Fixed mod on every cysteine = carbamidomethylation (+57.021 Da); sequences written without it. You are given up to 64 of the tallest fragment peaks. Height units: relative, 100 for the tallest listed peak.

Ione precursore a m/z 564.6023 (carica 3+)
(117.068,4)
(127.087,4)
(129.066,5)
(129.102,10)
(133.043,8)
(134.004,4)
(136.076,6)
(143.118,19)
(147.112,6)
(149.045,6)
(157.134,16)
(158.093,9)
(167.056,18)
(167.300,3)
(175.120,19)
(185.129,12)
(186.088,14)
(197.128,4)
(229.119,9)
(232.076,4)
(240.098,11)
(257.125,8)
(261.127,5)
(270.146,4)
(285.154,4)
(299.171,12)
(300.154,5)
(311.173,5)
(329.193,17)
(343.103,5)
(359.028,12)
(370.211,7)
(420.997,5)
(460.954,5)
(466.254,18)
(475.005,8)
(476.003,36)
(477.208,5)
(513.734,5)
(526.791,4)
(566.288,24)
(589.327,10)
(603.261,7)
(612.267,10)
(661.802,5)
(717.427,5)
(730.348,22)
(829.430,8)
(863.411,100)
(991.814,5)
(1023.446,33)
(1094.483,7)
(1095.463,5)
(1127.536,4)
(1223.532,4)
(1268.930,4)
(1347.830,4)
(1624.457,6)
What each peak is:
175.120 → y1 +R
329.193 → y3 +PG
466.254 → y4 +H
863.411 → y8
1023.446 → y9 +C
1094.483 → y10 +A
1223.532 → y11 +E
612.267 → y11^2+
661.802 → y12^2+ +V
185.129 → b2 +IA
299.171 → b3 +N
370.211 → b4 +A
158.093 → y1-NH3
603.261 → y11-H2O^2+
157.134 → a2
186.088 → AN internal
229.119 → VE internal
232.076 → AC internal
257.125 → ANA internal
285.154 → NAV internal
300.154 → AVE internal
133.043 → Imm-C(cam)
Possible sequences:
* IANAVEACPANDHPGR: 0.99
Elemental formula: C69H110N24O24S; Error: +0.3 ppm; Matched intensity: 53%; Backbone bonds with an ion: 10 of 15; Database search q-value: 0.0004; Precursor neutral mass: 1690.785 Da

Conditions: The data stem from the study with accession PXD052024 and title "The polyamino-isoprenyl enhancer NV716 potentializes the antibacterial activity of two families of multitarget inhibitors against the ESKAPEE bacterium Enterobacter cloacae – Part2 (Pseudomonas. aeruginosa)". The sample material stems from Pseudomonas aeruginosa BWHPSA046. The sample: strain: PAO1; material: total cell lysate; extract: streptavidin enrichment of desthiobiotin-clicked proteins. Protease: trypsin. Measurements were performed with Q Exactive Plus as the instrument. Note that fragments of known charge are reported as if singly charged.